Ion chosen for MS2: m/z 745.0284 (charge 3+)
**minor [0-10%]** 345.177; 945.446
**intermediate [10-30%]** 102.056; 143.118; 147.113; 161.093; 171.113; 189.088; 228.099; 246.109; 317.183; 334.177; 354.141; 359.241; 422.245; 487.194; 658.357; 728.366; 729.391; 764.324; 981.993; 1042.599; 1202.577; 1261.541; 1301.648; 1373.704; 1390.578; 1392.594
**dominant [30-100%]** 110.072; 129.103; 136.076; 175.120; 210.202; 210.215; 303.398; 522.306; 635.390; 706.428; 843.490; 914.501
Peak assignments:
- 175.120: y1+
- 359.241: y3+
- 522.306: y4+
- 635.390: y5+
- 706.428: y6+
- 843.490: y7+
- 422.245: y7++
- 1202.577: y10+
- 1301.648: y11+
- 189.088: b2+
- 246.109: b3+
- 345.177: b4+
- 1261.541: b12+
- 1390.578: b13+
- 764.324: b14++
- 228.099: b3-H2O+
- 161.093: a2+
- 317.183: a4+
- 143.118: AV-CO internal
- 171.113: AV internal
- 334.177: YAV internal
- 354.141: TDH internal
- 487.194: DHYA internal
- 102.056: E immonium
- 110.072: H immonium
- 136.076: Y immonium
Leading candidate: TSGVTDHYAVDDEHALYLAR
Reliability: 75%

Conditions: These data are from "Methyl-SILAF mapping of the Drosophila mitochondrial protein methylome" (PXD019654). The sample derives from Drosophila melanogaster. Digestion was done with trypsin. These are HCD spectra.